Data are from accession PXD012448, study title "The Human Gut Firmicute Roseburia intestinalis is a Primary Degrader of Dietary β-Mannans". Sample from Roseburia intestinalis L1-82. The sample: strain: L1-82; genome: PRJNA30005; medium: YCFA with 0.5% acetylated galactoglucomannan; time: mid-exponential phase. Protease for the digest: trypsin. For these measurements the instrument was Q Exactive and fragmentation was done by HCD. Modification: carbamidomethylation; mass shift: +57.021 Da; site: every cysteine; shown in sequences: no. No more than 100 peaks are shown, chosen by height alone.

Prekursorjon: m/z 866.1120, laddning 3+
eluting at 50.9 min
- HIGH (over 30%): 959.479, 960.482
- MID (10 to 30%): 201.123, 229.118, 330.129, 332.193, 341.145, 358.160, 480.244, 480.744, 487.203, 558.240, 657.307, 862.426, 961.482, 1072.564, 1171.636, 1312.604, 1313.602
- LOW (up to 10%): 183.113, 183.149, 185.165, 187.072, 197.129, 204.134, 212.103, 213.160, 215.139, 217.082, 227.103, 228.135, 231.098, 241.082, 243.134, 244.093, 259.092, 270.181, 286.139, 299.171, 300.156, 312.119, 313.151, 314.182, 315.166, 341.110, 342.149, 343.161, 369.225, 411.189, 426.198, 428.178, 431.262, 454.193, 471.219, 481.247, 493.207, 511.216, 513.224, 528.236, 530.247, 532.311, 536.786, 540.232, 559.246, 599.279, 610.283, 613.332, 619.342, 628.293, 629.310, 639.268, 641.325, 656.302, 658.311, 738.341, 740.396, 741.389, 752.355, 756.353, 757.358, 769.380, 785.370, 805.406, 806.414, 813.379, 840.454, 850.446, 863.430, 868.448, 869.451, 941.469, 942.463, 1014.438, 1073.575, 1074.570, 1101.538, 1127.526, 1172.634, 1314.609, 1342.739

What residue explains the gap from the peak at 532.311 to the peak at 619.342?
Between the peaks lies a gap of 87.031, matching serine (S), for which the residue mass is 87.032.

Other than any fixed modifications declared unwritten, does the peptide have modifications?
Yes, namely deamidation on N8.

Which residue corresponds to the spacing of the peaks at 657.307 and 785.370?
A difference of 128.063 is observed; it matches glutamine (Q), residue mass 128.059.

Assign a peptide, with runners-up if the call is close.
DLEEAVQN(+0.98)GGLQGIVLPGGESTVQGK
How sure: high, 95%

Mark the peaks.
y2	204.134
y3	332.193
y4	431.262
y5	532.311
y6	619.342
y8	805.406
y9	862.426
y10	959.479
y10++	480.244
y11	1072.564
y11++	536.786
y12	1171.636
b2	229.118
b3	358.160
b4	487.203
b5	558.240
b6	657.307
b7	785.370
b10	1014.438
b11	1127.526
b13	1312.604
y3-H2O	314.182
y3-NH3	315.166
y10-H2O	941.469
y18-NH3++	840.454
b5-H2O	540.232
a2	201.123
a5	530.247
internal IV-CO	185.165
internal GE	187.072
internal PGG	212.103
internal IV	213.160
internal LE-CO	215.139
internal ES	217.082
internal VQ	228.135
internal EE-CO	231.098
internal EE-H2O	241.082
internal LE	243.134
internal QN(+0.98)	244.093
internal EE	259.092
internal GIV	270.181
internal AVQ	299.171
internal EAV	300.156
internal EEA-H2O	312.119
internal EEA	330.129
internal PGGE	341.145
internal VQN(+0.98)	343.161
internal PGGES	428.178
internal PGGE M+1	342.149
y10++ M+1	480.744
y10++ M+2	481.247
b5 M+1	559.246
b6 M+1	658.311
y8 M+1	806.414
y9 M+1	863.430
y10 M+1	960.482
y10 M+2	961.482
y11 M+1	1073.575
y11 M+2	1074.570
y12 M+1	1172.634
b13 M+1	1313.602
b13 M+2	1314.609

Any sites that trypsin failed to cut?
Zero.

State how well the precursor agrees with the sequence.
The calculated m/z is 866.1082, so the error is +4.4 ppm.

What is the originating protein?
Pyridoxal 5'-phosphate synthase subunit PdxT (pdxT, C7GBJ8), residues 71 to 96.